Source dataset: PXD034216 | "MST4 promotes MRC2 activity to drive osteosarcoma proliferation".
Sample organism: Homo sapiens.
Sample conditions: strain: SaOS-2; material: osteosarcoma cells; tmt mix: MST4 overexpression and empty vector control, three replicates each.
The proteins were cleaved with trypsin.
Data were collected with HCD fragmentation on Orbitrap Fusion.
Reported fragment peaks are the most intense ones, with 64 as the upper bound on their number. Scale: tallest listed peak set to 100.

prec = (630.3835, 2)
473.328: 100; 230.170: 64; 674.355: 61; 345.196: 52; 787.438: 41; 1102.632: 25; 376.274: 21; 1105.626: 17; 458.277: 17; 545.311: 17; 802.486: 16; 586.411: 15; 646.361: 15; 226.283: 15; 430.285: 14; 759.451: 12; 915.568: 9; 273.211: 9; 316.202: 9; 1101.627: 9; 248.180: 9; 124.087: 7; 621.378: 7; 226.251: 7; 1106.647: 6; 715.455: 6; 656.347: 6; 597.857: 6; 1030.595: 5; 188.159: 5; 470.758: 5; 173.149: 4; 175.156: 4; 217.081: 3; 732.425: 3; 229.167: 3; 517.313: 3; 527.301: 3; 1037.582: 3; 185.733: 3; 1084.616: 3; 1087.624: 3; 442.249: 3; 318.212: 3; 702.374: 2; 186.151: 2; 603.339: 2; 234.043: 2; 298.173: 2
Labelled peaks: 376.274: y1; 473.328: y2; 586.411: y3; 715.455: y4; 802.486: y5; 915.568: y6; 345.196: b1; 458.277: b2; 545.311: b3; 674.355: b4; 787.438: b5; 527.301: b3-H2O; 656.347: b4-H2O; 430.285: a2; 517.313: a3; 646.361: a4; 621.378: parent-H2O++; 217.081: SE internal; 230.170: intact tag
Assignment: (tmt)-DISELPK(tmt)
Conf.: 35%
Runners-up: (tmt)-DLSELPK(tmt) (confidence 30%); (tmt)-DISEIPK(tmt) (confidence 30%)
The sequence fits with Ile and with Leu.
Neutral mass: 1258.752 Da